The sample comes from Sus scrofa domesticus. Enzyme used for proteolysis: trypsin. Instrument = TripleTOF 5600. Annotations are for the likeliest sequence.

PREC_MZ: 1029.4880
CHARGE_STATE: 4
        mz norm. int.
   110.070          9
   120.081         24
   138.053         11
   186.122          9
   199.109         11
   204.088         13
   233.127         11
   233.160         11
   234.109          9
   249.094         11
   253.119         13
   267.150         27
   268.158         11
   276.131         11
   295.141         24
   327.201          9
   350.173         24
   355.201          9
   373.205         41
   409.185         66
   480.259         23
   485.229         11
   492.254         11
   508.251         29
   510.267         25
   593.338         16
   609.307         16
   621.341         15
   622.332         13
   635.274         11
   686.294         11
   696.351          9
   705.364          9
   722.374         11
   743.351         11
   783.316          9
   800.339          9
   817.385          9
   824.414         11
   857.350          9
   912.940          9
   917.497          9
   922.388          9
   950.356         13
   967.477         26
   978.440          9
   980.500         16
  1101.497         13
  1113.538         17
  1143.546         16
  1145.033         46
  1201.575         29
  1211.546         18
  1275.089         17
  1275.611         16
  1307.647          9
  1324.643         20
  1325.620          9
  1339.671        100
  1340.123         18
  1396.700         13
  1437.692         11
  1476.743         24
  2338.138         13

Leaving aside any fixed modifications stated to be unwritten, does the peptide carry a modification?
Yes, namely oxidation on M19.

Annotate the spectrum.
1339.671 y11
409.185 b3
1145.033 y19^2
373.205 y3
508.251 b4
1201.575 y20^2
267.150 a2
510.267 y4
295.141 b2
1476.743 y12
120.081 imm F
480.259 a4
1324.643 b12
1275.089 y21^2
980.500 y8
593.338 a5
1143.546 y9
621.341 b5
1101.497 y18^2
492.254 y4-H2O
824.414 y6
722.374 b6
1437.692 b13
327.201 int(NVL)
355.201 y3-H2O
110.070 imm H
696.351 y5
705.364 b6-NH3
912.940 y15^2

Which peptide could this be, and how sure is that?
FFNVLTTNTDGNIEFISTM[Oxidation]EGYQHPVYGVQWHPEK
Posterior probability: 99%